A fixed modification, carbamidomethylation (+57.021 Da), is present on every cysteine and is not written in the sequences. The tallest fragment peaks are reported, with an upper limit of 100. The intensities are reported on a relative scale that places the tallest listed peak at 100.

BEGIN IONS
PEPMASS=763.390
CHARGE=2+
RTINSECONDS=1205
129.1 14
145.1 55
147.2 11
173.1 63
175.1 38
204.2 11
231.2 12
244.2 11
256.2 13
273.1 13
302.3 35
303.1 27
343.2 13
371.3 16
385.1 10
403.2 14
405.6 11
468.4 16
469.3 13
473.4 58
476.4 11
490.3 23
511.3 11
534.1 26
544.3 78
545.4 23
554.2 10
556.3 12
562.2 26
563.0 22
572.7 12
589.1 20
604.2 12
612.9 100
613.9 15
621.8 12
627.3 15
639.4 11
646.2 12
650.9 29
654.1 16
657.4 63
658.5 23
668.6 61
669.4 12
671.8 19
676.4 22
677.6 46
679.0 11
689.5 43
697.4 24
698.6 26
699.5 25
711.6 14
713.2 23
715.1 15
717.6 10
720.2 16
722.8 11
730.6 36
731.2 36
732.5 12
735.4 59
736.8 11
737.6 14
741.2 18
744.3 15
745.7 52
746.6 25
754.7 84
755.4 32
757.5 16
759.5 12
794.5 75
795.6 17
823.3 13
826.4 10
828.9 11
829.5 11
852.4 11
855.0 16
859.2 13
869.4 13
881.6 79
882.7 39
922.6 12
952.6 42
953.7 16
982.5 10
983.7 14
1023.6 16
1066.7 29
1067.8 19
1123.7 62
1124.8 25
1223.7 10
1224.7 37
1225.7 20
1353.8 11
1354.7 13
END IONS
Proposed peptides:
#1 TAETGNASHLAGLQR, 0.99
Chemical formula: C62H104N22O23; Share of listed intensity explained: 51%; Backbone bonds with an ion: 13 of 14; Species: Toxoplasma gondii; Measured neutral mass: 1524.765 Da
Assigned peaks: y12++ 612.9, parent-H2O++ 754.7, y8 881.6, y5 544.3, y7 794.5, y6 657.4, b2 173.1, y11 1123.7, y4 473.4, a2 145.1, y13++ 677.6, y9 952.6, y8 iso1 882.7, y1 175.1, y12 1224.7, b3 302.3, y10 1066.7, y11 iso1 1124.8, y5 iso1 545.4, y6 iso1 658.5, y14++ 713.2, y12 iso1 1225.7, y10 iso1 1067.8, y7 iso1 795.6, y9 iso1 953.7, b7-H2O 627.3, b4 403.2, b9 869.4, b6-H2O 556.3, b8 732.5, b9-NH3 852.4, y13 1353.8, b13 1223.7, b10 982.5

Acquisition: Biological source: Toxoplasma gondii. Protein digestion was performed with trypsin. The peptides were measured on Orbitrap Eclipse. Expect fragment mass errors of up to 0.5 m/z.